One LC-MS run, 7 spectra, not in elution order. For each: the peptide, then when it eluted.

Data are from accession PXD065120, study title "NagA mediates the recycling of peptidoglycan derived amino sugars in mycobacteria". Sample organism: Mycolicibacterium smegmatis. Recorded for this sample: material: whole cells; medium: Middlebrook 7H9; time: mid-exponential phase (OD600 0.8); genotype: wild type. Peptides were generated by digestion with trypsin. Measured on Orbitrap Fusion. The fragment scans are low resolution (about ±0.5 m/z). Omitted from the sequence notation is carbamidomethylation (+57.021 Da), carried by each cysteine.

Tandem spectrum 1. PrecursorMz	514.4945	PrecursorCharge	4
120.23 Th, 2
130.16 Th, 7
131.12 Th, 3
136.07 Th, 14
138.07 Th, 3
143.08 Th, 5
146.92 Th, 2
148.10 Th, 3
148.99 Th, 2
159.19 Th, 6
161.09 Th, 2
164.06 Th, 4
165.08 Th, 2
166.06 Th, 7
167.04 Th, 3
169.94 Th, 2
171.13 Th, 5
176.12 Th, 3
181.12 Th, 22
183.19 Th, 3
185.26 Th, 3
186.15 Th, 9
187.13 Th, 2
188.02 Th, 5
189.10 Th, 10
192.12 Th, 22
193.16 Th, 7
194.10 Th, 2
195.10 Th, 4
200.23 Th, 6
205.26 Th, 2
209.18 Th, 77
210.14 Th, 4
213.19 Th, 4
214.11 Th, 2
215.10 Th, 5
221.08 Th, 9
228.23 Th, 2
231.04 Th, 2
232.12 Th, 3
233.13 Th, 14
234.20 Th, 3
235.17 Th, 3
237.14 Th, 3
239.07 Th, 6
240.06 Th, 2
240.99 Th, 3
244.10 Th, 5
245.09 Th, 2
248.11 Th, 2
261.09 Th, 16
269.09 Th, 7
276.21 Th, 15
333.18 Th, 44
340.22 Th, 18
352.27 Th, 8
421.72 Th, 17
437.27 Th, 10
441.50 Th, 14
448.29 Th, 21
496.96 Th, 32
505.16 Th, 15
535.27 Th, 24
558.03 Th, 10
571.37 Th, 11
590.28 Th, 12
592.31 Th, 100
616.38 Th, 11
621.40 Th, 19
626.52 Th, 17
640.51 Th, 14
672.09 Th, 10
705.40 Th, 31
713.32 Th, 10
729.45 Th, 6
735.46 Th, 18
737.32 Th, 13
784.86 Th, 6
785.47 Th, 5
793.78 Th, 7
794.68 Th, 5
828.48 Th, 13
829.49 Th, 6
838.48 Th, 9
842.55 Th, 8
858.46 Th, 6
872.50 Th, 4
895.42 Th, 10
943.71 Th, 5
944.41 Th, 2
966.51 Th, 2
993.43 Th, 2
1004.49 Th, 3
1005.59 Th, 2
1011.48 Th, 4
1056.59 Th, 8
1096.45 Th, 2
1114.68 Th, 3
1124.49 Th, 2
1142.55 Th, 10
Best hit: AHMEEDTGKLTHLGSDTGR
ID confidence: firm, 99%
Peak assignments: a2+ at 181.12; b2+ at 209.18; y2-NH3+ at 215.10; y2+ at 232.12; b4++ at 235.17; y3+ at 333.18; b3+ at 340.22; y8++ at 421.72; y4+ at 448.29; y5+ at 535.27; y6+ at 592.31; y17+++ at 616.38; y12++ at 621.40; y13++ at 672.09; y7+ at 705.40; b6+ at 713.32; y14++ at 729.45; y8+ at 842.55; y16++ at 858.46; y10+ at 1056.59
Recorded at 26.9 min

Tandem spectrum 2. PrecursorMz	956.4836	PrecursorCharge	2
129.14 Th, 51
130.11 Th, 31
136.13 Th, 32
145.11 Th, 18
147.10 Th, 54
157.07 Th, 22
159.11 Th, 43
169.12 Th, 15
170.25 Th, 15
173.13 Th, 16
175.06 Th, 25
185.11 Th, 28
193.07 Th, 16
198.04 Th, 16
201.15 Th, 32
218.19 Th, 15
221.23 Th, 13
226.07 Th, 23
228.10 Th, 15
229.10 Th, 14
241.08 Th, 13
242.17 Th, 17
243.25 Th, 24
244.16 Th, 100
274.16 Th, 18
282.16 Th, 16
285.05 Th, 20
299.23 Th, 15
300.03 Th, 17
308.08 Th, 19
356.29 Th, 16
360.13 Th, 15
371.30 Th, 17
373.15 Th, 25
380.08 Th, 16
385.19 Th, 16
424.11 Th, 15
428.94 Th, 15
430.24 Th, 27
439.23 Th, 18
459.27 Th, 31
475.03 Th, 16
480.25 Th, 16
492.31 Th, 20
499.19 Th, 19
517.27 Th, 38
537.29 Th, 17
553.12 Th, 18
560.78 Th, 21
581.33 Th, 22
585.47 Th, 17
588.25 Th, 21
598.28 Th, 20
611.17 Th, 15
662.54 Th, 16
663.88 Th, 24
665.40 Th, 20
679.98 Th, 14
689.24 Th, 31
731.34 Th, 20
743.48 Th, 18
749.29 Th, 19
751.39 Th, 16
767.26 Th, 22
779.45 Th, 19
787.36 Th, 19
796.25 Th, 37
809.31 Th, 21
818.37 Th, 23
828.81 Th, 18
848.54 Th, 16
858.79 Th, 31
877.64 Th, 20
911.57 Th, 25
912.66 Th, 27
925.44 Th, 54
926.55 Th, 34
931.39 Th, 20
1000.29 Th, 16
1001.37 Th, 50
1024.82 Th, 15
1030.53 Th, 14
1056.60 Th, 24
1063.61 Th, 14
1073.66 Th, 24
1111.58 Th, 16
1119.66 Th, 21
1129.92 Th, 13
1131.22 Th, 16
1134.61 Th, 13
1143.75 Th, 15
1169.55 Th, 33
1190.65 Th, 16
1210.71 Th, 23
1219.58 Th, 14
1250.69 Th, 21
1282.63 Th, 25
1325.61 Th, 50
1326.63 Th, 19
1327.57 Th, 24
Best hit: YASHEGGIADPAIISWPK
ID confidence: firm, 99%
Peak assignments: y1-H2O+ at 129.14; y1+ at 147.10; Imm-W at 159.11; y2+ at 244.16; y3+ at 430.24; b4+ at 459.27; y4+ at 517.27; b5+ at 588.25; y6+ at 743.48; a8+ at 787.36; y15++ at 796.25; y8+ at 911.57; b10+ at 1001.37; b12+ at 1169.55; y11+ at 1210.71; y12-NH3+ at 1250.69; b13+ at 1282.63
Recorded at 67.6 min

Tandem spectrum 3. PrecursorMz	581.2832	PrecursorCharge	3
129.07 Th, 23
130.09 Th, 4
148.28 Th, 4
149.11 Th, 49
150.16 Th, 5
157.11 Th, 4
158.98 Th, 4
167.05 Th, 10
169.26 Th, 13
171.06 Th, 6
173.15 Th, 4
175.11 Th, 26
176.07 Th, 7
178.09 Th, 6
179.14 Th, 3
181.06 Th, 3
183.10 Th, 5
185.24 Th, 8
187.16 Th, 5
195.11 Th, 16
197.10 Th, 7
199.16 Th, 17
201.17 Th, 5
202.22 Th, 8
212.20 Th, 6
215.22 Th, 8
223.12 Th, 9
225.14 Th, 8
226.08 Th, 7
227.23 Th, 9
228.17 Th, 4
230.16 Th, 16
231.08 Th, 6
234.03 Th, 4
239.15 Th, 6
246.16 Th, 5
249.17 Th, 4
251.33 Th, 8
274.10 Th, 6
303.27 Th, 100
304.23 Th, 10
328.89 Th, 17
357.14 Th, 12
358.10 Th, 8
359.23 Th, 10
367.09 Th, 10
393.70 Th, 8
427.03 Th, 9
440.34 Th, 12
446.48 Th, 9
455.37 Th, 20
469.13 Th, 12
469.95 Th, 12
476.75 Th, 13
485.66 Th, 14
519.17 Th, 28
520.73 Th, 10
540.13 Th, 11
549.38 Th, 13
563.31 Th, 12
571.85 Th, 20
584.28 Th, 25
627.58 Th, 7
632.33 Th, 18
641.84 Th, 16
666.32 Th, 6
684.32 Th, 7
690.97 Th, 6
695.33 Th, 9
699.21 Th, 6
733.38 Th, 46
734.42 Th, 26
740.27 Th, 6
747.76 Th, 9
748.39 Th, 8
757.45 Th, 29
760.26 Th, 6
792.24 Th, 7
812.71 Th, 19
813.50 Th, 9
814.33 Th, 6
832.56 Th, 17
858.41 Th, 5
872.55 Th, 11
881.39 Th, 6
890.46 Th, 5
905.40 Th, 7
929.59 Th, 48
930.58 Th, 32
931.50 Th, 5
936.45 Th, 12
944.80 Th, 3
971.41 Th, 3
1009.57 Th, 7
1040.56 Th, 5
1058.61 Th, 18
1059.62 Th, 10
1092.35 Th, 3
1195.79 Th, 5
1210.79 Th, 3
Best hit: TQDDSHEPVTITDKR
ID confidence: firm, 99%
Peak assignments: y1-H2O+ at 157.11; y1+ at 175.11; a2+ at 202.22; b2-H2O+ at 212.20; b2+ at 230.16; y2+ at 303.27; y4+ or a5+ at 519.17; y5+ at 632.33; y11++ at 641.84; b6-H2O+ at 666.32; b6+ at 684.32; y6+ at 733.38; y6+ isotope at 734.42; y7+ at 832.56; y8+ at 929.59; y8+ isotope at 930.58; b9+ at 1009.57; y9-H2O+ at 1040.56; y9+ at 1058.61; y9+ isotope at 1059.62; y10+ at 1195.79
Recorded at 22.4 min

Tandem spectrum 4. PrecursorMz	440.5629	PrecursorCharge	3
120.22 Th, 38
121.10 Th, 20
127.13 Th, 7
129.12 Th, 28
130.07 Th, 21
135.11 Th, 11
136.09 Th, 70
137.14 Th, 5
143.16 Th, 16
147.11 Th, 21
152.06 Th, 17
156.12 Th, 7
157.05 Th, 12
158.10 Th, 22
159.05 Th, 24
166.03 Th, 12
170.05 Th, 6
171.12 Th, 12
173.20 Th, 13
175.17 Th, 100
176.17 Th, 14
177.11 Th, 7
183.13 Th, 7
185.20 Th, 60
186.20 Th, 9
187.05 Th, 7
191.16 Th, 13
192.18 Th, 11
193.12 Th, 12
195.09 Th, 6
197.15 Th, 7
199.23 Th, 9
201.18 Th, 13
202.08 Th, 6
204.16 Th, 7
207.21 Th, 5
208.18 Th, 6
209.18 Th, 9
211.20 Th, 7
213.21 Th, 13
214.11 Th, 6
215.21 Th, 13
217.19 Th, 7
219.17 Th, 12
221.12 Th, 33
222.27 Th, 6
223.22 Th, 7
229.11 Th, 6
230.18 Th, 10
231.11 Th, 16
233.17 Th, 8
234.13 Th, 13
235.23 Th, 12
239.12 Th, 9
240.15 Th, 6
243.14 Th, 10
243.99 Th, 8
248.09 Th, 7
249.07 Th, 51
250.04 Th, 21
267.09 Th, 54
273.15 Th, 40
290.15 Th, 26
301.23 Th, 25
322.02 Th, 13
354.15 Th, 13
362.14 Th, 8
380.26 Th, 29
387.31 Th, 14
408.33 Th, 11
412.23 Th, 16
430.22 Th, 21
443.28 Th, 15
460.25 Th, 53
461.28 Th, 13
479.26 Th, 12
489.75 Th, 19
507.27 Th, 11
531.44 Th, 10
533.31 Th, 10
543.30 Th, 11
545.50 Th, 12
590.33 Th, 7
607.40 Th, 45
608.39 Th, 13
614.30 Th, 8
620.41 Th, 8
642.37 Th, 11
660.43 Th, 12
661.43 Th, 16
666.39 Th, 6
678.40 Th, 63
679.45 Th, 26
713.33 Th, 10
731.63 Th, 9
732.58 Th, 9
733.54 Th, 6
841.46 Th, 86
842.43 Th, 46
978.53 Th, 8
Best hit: VIEHYAFGIDR
ID confidence: firm, 99%
Peak assignments: Imm-F at 120.22; Imm-Y at 136.09; y1-NH3+ at 158.10; y1+ at 175.17; a2+ at 185.20; b2-H2O+ at 195.09; b2+ at 213.21; y2-NH3+ at 273.15; y2+ at 290.15; y4-NH3+ at 443.28; y4+ at 460.25; b4+ at 479.26; y8++ at 489.75; y5-NH3+ at 590.33; y5+ at 607.40; y5+ isotope at 608.39; b5+ at 642.37; y6+ at 678.40; y6+ isotope at 679.45; b6+ at 713.33; y7+ at 841.46; y7+ isotope at 842.43; y8+ at 978.53
Recorded at 43.0 min

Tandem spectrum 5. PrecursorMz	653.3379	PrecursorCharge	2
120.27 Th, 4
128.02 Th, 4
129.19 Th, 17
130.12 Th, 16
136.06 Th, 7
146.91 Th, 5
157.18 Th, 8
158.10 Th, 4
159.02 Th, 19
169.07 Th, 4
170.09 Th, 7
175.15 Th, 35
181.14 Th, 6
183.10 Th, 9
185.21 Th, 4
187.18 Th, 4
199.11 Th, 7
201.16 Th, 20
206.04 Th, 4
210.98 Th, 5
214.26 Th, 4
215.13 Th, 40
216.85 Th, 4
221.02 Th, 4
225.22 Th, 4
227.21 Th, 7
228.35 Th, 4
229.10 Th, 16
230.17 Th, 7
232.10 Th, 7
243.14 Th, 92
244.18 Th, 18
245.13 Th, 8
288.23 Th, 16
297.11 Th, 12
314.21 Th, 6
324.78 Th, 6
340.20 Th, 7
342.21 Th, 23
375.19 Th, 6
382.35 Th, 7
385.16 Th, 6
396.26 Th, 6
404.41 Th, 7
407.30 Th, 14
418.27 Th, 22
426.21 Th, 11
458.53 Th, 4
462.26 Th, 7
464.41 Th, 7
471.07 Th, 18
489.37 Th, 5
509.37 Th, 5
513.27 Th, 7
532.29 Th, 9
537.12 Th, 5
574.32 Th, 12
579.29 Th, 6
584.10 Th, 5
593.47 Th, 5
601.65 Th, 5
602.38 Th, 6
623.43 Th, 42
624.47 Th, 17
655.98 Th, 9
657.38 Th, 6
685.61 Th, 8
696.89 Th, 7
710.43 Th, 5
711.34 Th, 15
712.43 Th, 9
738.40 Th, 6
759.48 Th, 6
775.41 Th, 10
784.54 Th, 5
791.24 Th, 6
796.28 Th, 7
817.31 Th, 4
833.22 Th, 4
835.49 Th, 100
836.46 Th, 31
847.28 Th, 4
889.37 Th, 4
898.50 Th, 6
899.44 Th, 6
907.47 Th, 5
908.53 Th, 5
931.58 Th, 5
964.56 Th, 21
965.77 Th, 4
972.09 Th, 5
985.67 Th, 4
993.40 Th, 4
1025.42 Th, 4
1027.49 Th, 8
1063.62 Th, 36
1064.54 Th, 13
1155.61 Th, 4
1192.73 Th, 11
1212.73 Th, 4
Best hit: IEVEPDTFTVR
ID confidence: firm, 99%
Peak assignments: Imm-F at 120.27; y1-H2O+ at 157.18; y1+ at 175.15; a2+ at 215.13; b2-H2O+ at 225.22; b2+ at 243.14; a3+ at 314.21; b3+ at 342.21; y3+ at 375.19; y7++ at 418.27; y9++ at 532.29; y5+ at 623.43; y5+ isotope at 624.47; y6+ at 738.40; b7+ at 784.54; y7+ at 835.49; y7+ isotope at 836.46; b8+ at 931.58; y8+ at 964.56; y9+ at 1063.62; y9+ isotope at 1064.54; y10+ at 1192.73
Recorded at 60.4 min

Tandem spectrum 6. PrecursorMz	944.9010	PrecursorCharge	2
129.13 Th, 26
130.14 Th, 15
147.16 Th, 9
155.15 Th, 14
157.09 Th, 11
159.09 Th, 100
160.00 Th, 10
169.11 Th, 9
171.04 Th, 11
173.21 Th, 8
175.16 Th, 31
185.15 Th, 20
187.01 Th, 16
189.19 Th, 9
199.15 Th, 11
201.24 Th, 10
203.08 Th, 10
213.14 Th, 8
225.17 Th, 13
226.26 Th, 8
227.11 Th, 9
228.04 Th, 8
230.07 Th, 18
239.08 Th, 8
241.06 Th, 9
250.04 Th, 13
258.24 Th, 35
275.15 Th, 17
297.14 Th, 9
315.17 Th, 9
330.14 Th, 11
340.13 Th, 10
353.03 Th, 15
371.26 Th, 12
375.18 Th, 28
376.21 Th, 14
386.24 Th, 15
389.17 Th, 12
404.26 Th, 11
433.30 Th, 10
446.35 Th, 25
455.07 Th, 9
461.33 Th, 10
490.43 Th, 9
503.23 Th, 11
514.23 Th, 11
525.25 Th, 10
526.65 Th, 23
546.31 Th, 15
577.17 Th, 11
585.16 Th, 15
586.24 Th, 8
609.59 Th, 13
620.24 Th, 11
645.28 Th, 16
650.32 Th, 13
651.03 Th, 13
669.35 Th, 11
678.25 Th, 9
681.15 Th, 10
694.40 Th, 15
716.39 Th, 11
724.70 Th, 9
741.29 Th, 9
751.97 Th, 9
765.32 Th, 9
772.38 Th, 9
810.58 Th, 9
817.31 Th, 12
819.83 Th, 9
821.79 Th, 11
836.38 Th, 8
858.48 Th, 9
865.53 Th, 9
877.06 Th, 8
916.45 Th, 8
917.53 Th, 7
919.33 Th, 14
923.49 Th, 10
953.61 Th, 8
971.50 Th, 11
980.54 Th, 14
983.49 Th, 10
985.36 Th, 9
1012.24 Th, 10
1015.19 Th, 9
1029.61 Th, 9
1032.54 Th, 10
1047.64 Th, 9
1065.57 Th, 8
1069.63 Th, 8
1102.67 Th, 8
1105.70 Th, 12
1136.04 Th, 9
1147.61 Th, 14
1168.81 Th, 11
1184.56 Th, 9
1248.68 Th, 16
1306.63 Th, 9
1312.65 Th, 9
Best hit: GMWAMTDLM[+15.9949]ADM[+15.9949]VEQK
ID confidence: firm, 99%
Peak assignments: y1-H2O+ at 129.13; y1+ at 147.16; Imm-W at 159.09; b2-H2O+ at 171.04; b2+ at 189.19; y2-NH3+ at 258.24; y2+ at 275.15; b3+ at 375.18; y3-H2O+ at 386.24; y3+ at 404.26; b4+ at 446.35; y4+ at 503.23; b5+ at 577.17; y5+ at 650.32; b6+ at 678.25; y6+ or a7+ at 765.32; y7+ at 836.38; y15++ at 916.45; y8+ at 983.49; y11+ at 1312.65
Recorded at 77.9 min

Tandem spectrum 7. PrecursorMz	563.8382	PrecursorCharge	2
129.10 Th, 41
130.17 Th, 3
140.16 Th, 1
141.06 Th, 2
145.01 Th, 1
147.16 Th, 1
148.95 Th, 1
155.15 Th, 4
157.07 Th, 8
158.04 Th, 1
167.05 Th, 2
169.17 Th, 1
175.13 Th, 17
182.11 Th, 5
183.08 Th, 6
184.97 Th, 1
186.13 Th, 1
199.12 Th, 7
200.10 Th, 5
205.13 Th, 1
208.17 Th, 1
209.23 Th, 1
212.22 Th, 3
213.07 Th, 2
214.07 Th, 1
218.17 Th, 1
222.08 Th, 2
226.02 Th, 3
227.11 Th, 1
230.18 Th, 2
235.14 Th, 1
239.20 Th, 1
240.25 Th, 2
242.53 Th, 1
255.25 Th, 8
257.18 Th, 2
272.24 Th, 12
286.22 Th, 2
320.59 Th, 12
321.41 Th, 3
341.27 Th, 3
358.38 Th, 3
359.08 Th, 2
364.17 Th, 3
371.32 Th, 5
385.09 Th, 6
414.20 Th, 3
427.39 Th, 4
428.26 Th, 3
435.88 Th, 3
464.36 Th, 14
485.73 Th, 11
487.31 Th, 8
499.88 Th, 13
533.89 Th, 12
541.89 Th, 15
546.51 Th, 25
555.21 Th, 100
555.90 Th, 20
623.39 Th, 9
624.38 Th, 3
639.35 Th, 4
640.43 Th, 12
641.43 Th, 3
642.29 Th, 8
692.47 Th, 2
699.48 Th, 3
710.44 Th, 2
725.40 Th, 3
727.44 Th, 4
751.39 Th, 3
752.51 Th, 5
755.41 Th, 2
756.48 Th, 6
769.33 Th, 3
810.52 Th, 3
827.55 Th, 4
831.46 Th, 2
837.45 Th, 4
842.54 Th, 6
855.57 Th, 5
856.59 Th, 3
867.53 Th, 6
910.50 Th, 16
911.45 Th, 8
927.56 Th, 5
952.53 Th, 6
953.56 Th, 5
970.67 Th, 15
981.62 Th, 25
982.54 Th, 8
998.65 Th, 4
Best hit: KAGTEIRVPR
ID confidence: firm, 99%
Peak assignments: y1-H2O+ at 157.07; y1+ at 175.13; b2-H2O+ at 182.11; b2-NH3+ at 183.08; b3-NH3+ at 240.25; y2-NH3+ at 255.25; b3+ at 257.18; y2+ at 272.24; y5++ at 320.59; b4-NH3+ at 341.27; b4+ at 358.38; y3+ at 371.32; y8++ at 464.36; b5+ at 487.31; y9++ at 499.88; precursor-H2O++ at 555.21; y5-NH3+ at 623.39; y5-NH3+ isotope at 624.38; y5+ at 640.43; y5+ isotope at 641.43; y6-H2O+ at 751.39; y6-NH3+ at 752.51; b7+ at 756.48; b8-H2O+ at 837.45; b8+ at 855.57; b8+ isotope at 856.59; y8-NH3+ at 910.50; y8-NH3+ isotope at 911.45; y8+ at 927.56; b9+ at 952.53; y9-NH3+ at 981.62; y9-NH3+ isotope at 982.54; y9+ at 998.65
Recorded at 22.4 min